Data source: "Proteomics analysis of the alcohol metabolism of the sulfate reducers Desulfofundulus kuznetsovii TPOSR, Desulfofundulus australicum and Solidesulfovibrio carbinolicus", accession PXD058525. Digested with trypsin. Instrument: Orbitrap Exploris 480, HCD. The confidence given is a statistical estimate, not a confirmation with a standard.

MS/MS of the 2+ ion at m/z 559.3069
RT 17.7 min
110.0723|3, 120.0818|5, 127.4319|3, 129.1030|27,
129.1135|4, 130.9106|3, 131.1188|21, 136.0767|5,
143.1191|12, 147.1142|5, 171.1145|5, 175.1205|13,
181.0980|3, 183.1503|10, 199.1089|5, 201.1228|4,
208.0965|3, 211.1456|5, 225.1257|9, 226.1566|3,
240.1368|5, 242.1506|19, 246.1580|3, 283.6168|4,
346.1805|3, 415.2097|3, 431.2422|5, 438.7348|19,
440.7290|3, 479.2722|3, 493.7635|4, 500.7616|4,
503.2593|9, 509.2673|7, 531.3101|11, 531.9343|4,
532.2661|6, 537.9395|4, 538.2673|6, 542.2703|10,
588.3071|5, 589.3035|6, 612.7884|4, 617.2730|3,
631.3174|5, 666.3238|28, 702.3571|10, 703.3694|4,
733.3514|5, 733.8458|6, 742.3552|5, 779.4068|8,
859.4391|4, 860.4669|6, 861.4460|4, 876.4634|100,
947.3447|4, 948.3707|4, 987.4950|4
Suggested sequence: IQPLYEQAR (confidence 99%)
Monoisotopic mass: 1116.5928 Da | Mass error: +5.8 ppm | Matched intensity: 49% | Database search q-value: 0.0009 | Precursor neutral mass: 1116.599 Da
Ion assignments: 129.1135: imm(R), 136.0767: imm(Y), 175.1205: y1, 183.1503: internal PL-CO, 211.1456: internal PL, 225.1257: b2-NH3, 242.1506: b2, 246.1580: y2, 438.7348: y7++, 493.7635: y8-H2O++, 503.2593: y4, 666.3238: y5, 779.4068: y6, 859.4391: y7-NH3, 876.4634: y7, 987.4950: y8-NH3